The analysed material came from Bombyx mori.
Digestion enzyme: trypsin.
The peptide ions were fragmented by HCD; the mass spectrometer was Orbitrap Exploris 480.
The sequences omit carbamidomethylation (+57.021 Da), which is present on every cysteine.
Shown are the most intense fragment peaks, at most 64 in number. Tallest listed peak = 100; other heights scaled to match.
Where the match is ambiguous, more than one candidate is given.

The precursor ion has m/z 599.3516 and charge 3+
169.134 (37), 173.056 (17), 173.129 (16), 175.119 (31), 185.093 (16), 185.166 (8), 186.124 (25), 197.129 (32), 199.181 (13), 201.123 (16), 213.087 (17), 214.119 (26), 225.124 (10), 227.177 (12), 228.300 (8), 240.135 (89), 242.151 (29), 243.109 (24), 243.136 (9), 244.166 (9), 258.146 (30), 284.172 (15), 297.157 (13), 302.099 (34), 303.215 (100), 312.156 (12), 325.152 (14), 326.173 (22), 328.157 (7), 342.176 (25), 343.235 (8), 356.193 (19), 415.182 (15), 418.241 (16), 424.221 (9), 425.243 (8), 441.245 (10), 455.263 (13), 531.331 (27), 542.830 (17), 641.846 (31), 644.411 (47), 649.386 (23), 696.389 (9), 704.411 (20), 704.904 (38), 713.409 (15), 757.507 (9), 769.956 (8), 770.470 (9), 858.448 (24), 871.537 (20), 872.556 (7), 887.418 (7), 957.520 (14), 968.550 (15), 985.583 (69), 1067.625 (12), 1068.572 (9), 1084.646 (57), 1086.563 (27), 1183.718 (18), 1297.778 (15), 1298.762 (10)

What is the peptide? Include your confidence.
GSIIQNVVNNLIIDKR, 99%

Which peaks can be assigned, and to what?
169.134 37 ?
173.056 17 ?
173.129 16 int SI-28
175.119 31 y1
185.093 16 ?
185.166 8 ?
186.124 25 int NV-28
197.129 32 ?
199.181 13 int II-28
201.123 16 int SI
213.087 17 ?
214.119 26 int NV
225.124 10 ?
227.177 12 int II
228.300 8 ?
240.135 89 b3-18
242.151 29 int IQ
243.109 24 int QN
243.136 9 ?
244.166 9 ?
258.146 30 b3
284.172 15 ?
297.157 13 ?
302.099 34 ?
303.215 100 y2
312.156 12 ?
325.152 14 ?
326.173 22 ?
328.157 7 ?
342.176 25 int QNV
343.235 8 ?
356.193 19 int IQN
415.182 15 ?
418.241 16 y3
424.221 9 ?
425.243 8 ?
441.245 10 int QNVV
455.263 13 int IQNV
531.331 27 y4
542.830 17 y9^2
641.846 31 ?
644.411 47 y5
649.386 23 y11^2
696.389 9 ?
704.411 20 y12-18^2
704.904 38 y12-17^2
713.409 15 y12^2
757.507 9 ?
769.956 8 y13^2
770.470 9 ?
858.448 24 ?
871.537 20 y7
872.556 7 ?
887.418 7 ?
957.520 14 ?
968.550 15 y8-17
985.583 69 y8
1067.625 12 y9-17
1068.572 9 ?
1084.646 57 y9
1086.563 27 ?
1183.718 18 y10
1297.778 15 y11
1298.762 10 ?

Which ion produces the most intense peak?
The peak at m/z 303.215 comes from y2, that is, the last 2 residues (KR), charge 1+.